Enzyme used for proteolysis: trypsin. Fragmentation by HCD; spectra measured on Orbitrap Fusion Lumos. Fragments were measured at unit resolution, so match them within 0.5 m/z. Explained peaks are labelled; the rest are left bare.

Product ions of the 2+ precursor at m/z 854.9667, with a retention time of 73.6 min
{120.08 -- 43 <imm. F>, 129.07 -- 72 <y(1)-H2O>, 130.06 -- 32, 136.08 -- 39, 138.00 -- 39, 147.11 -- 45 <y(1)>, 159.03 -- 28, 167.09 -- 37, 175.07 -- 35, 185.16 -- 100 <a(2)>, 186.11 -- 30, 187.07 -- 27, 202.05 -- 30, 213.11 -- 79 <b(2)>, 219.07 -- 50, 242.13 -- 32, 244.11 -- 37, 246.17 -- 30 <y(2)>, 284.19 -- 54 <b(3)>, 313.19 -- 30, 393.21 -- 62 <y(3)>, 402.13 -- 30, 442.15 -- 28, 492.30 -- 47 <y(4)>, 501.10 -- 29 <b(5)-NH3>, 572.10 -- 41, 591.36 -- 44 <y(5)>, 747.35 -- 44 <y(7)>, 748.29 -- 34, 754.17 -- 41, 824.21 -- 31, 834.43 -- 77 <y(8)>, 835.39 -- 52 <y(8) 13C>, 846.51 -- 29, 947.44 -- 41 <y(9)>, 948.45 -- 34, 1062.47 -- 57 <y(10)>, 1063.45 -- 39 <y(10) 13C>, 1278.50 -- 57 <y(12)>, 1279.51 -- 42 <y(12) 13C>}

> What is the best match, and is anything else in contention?
IVAM(ox)SEDLSGVVVFVK
How sure: 99%
Other possibilities: none

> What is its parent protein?
Thioredoxin (A0A913WZC5), residues 44 to 59.

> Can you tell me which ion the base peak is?
The ion at m/z 185.16 is a(2), corresponding to the first 2 residues (IV), charge 1+, minus CO.

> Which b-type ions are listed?
b2 and b3.

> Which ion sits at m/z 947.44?
For m/z 947.44, the assignment is y(9): the last 9 residues (LSGVVVFVK), charge 1+.